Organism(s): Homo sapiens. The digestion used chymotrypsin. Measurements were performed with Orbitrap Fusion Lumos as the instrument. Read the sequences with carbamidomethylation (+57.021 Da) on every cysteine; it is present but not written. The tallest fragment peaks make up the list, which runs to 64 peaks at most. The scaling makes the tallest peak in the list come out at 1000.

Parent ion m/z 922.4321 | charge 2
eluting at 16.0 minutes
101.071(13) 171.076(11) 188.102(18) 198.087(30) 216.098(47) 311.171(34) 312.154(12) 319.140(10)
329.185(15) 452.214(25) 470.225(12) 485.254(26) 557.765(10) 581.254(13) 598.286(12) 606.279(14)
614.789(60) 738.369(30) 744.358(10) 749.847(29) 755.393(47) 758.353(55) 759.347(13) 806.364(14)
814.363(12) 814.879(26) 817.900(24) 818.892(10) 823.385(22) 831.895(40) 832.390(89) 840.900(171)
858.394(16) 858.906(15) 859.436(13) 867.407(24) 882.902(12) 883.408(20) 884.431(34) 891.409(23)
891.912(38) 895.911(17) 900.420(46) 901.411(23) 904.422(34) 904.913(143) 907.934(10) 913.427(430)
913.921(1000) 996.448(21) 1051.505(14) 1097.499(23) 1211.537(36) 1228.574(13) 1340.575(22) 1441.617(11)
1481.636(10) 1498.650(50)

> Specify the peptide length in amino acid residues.
A total of 15 residues.

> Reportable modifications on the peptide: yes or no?
None.

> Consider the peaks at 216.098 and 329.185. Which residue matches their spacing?
The gap amounts to 113.087; the matching residue is leucine or isoleucine (L/I) at residue mass 113.084.

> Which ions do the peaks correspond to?
101.071 a1
188.102 a2
198.087 b2-H2O
216.098 b2
311.171 b3-H2O
312.154 b3-NH3
329.185 b3
470.225 b5-NH3
485.254 y3
557.765 y8++
598.286 b6-H2O
606.279 y9-NH3++
614.789 y9++
738.369 y5-NH3
749.847 b13-NH3++
755.393 y5
758.353 b13++
806.364 y13-NH3++
814.363 b8-NH3
814.879 y13++
823.385 b14-NH3++
831.895 b14++
858.394 y14++
867.407 y6-NH3
884.431 y6
913.427 p-H2O++
913.921 p-NH3++
996.448 y7-NH3
1097.499 y8-NH3
1211.537 y9-NH3
1228.574 y9
1340.575 y10-NH3
1441.617 y11-NH3
1498.650 y12-NH3

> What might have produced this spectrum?
QSIGTENTEENRRFY
How sure: 0.99
Lower-ranked matches: n/a